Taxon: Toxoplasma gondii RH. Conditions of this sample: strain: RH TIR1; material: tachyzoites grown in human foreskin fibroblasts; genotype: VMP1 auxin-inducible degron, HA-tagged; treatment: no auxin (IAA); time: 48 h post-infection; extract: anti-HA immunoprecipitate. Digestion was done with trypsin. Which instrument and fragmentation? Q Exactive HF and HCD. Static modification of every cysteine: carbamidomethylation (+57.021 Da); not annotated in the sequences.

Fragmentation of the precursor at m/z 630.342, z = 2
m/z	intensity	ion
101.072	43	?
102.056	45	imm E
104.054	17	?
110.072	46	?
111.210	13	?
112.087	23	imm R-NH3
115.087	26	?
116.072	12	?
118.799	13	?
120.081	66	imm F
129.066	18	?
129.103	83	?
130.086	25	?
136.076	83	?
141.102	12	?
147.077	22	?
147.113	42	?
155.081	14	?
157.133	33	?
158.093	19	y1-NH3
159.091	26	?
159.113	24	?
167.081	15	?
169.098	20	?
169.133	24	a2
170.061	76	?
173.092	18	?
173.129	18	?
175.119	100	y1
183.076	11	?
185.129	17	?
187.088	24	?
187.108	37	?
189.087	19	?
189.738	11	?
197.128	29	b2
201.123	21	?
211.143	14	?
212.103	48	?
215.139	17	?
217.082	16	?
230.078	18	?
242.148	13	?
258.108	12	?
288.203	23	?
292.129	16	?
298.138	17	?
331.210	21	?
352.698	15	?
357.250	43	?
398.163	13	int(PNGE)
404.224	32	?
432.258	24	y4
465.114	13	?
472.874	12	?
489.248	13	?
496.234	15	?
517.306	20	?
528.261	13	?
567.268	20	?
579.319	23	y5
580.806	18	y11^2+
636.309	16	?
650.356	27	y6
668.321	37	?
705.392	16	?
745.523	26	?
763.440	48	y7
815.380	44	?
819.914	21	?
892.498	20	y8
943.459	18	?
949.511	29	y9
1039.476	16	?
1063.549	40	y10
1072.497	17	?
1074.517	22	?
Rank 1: VPNGELAFGTVR
Confidence in the match: 99%
Modified residues: none
Molecular formula: C56H90N16O17
Bond coverage: 9 of 11
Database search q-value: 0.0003
Taxon: Toxoplasma gondii
Observed mass: 1258.669 Da
Order not shown by the fragments: G9-V11